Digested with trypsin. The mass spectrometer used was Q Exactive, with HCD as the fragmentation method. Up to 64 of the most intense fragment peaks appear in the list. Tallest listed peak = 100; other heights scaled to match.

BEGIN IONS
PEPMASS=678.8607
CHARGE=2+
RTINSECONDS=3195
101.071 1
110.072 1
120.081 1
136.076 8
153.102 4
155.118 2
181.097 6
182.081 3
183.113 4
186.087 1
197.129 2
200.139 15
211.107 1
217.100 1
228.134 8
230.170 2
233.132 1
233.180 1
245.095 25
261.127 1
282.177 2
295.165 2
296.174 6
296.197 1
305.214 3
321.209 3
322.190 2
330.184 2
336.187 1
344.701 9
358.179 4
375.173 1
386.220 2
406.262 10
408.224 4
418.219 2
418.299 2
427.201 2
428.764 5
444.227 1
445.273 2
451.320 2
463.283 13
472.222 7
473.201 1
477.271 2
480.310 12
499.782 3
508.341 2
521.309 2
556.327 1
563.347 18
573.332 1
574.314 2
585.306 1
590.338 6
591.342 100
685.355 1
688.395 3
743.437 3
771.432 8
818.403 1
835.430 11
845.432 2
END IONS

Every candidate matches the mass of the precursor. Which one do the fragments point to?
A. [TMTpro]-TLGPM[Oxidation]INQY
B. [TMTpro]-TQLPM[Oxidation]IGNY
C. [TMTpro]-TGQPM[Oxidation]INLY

Option C.

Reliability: firm
Fragment ions:
182.081  y1
295.165  y2
406.262  b1
463.283  b2
591.342  b3
688.395  b4
835.430  b5
445.273  b2-H2O
573.332  b3-H2O
574.314  b3-NH3
771.432  b5-CH4SO
818.403  b5-NH3
563.347  a3
186.087  int(GQ)
200.139  int(IN-CO)
217.100  int(PM[Oxidation]-CO)
228.134  int(IN)
233.132  int(M[Oxidation]I-CO)
245.095  int(PM[Oxidation])
261.127  int(M[Oxidation]I)
358.179  int(PM[Oxidation]I)
472.222  int(PM[Oxidation]IN)
585.306  int(PM[Oxidation]INL)
101.071  Imm-Q
136.076  Imm-Y
305.214  cleaved tag